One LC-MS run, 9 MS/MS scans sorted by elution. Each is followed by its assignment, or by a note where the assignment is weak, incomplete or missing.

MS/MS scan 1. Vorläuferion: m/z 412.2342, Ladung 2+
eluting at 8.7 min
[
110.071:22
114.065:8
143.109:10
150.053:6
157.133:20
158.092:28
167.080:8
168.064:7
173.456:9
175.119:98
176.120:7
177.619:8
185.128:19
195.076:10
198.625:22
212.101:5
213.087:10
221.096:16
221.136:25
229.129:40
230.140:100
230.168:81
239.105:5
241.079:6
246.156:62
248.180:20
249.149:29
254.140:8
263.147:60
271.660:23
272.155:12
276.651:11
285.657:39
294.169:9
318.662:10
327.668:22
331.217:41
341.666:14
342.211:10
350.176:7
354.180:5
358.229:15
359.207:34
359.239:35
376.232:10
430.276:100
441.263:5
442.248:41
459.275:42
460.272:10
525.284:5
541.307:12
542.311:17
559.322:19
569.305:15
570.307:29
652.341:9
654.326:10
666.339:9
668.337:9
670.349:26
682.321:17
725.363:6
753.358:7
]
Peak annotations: none made
Candidates, best first: no peptide assigned

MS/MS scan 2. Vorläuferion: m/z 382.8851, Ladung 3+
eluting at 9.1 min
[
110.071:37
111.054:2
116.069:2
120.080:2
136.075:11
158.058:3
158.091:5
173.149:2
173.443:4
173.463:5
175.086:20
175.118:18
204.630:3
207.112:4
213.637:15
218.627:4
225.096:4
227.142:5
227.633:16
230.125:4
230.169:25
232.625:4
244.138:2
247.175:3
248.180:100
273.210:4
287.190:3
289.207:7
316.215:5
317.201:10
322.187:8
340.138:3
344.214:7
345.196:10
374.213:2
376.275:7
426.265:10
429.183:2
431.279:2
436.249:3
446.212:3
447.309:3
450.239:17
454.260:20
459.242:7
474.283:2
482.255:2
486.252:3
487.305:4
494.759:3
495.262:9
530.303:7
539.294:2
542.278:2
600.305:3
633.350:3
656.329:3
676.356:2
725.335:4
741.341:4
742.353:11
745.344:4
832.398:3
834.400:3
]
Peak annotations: none made
Candidates, best first: none found

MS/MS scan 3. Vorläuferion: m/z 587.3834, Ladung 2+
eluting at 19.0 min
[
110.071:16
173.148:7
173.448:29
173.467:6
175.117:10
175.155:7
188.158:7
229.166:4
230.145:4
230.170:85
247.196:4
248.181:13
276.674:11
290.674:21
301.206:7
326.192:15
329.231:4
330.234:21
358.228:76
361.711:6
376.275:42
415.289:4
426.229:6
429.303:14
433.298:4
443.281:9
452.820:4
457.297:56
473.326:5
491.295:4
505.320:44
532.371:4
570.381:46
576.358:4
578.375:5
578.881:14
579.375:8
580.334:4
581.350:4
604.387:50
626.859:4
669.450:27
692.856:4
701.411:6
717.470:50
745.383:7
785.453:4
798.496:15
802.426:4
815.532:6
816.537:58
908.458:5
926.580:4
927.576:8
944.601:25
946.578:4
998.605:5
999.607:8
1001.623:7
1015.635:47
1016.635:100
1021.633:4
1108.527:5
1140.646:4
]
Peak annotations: none made
Candidates, best first: not identified

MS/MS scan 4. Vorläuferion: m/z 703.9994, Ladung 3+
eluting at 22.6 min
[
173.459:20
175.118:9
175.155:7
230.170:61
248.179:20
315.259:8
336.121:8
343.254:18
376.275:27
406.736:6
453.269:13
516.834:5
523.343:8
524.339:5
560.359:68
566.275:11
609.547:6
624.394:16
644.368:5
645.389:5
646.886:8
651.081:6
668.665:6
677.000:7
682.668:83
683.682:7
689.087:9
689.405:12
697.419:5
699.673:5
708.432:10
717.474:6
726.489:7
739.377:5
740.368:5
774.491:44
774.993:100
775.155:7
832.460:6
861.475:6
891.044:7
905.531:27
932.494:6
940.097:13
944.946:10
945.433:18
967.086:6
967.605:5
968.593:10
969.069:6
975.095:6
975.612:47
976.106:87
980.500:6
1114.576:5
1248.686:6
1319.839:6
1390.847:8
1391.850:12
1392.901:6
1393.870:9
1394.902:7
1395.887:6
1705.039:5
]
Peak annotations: none made
Candidates, best first: unknown

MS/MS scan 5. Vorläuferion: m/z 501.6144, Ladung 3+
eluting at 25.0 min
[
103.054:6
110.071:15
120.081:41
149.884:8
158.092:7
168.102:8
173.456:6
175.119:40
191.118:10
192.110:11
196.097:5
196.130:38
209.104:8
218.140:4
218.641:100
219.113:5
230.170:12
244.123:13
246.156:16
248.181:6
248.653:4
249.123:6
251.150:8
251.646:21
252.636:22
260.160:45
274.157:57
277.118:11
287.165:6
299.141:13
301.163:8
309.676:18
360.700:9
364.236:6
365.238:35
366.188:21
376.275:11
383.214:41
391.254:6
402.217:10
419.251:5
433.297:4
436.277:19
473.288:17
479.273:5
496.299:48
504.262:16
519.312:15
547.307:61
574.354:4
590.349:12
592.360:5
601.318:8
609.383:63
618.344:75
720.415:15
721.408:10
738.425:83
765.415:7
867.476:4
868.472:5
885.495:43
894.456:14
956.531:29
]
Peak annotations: none made
Candidates, best first: no confident match

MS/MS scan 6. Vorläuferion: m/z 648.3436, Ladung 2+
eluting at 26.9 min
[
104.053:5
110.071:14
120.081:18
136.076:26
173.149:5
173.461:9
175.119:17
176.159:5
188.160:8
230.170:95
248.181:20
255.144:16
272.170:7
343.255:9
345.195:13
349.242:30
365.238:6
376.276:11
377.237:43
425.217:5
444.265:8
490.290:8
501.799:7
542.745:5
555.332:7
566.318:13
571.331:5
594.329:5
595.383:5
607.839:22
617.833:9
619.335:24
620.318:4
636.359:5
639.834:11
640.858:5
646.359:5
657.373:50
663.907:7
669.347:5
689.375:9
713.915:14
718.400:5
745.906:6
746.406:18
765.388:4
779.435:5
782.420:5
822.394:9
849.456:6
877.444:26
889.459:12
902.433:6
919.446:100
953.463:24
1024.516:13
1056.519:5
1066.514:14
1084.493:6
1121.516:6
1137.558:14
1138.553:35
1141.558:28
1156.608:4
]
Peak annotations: [(175.119, "y1+"), (272.170, "y2+"), (822.394, "y8+"), (919.446, "y9+"), (377.237, "b1+"), (746.406, "b6+"), (877.444, "b7+"), (1024.516, "b8+"), (255.144, "y2-NH3+"), (902.433, "y9-NH3+"), (349.242, "a1+"), (639.834, "parent-NH3++"), (104.053, "immonium M"), (120.081, "immonium F"), (230.170, "intact tag")]
Candidates, best first: {"[TMT6plex]-FPGGGTMFPR": 0.75}

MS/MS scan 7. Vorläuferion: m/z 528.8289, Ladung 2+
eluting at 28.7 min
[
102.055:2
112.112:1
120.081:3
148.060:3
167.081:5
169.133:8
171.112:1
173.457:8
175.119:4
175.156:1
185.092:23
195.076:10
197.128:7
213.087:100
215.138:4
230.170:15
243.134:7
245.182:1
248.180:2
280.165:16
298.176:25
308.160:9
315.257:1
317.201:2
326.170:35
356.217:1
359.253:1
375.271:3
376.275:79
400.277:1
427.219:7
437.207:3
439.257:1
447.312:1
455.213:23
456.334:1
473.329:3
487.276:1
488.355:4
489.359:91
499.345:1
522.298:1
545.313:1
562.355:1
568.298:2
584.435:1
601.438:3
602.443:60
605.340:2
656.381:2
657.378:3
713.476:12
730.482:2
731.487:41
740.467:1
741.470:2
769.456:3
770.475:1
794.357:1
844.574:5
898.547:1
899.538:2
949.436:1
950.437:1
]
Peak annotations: none made
Candidates, best first: no peptide assigned

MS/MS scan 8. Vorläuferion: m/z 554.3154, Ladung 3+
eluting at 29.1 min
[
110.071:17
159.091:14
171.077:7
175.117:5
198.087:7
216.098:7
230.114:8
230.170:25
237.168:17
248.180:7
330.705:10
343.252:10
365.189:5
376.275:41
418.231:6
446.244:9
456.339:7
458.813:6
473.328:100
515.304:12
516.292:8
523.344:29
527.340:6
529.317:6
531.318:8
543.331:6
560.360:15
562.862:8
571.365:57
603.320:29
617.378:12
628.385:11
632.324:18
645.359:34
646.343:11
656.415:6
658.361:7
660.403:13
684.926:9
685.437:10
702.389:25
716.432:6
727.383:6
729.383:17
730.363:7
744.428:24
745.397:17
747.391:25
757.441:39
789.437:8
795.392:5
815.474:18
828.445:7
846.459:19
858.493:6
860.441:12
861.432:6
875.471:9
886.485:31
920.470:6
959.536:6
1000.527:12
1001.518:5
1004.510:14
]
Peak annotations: none made
Candidates, best first: none found
A peptide near this m/z would explain some peaks: [TMT6plex]-GMLNVMEHFK[TMT6plex] (3+), giving y1+ 376.275, b2+ 418.231, y2+ 523.344, b3+ 531.318, b4+ 645.359, y3+ 660.403, b5+ 744.428, b6+ 875.471, b7+ 1004.510

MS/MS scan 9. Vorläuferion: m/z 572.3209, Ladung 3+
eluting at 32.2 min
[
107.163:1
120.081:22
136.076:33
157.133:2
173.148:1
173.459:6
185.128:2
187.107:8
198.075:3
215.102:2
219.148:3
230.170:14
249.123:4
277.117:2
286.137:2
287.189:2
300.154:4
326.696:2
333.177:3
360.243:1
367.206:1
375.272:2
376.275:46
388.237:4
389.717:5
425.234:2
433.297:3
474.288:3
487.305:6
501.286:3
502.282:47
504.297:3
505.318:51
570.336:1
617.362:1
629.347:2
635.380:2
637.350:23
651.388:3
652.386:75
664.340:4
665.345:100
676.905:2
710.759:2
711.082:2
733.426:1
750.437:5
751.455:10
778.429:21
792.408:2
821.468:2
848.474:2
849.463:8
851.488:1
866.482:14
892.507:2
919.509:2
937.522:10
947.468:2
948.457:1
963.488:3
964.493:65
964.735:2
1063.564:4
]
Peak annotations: [(376.275, "y1+"), (652.386, "y3+"), (326.696, "y3++"), (751.455, "y4+"), (866.482, "y5+"), (487.305, "b3+"), (849.463, "b6+"), (964.493, "b7+"), (1063.564, "b8+"), (848.474, "y5-H2O+"), (425.234, "y5-NH3++"), (963.488, "y6-NH3+"), (947.468, "b7-NH3+"), (821.468, "a6+"), (120.081, "immonium F"), (230.170, "intact tag")]
Candidates, best first: {"[TMT6plex]-SGLTFNDVEFK[TMT6plex]": 0.35, "[TMT6plex]-SGLTFNDVFEK[TMT6plex]": 0.10}
The order of two neighbouring residues is in doubt.

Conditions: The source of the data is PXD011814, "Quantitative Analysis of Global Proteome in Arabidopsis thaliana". The sample comes from Arabidopsis thaliana. Quantitative proteomics of Arabidopsis thaliana seedlings comparing the gr1 mutant with wild type. Samples were TMT 6-plex labelled, pooled and fractionated by high pH reverse-phase HPLC, so each run is one fraction of the mixed sample. Experimental condition: material: seedling. The digestion used trypsin. The instrument in this experiment was Q Exactive; ions were fragmented by HCD.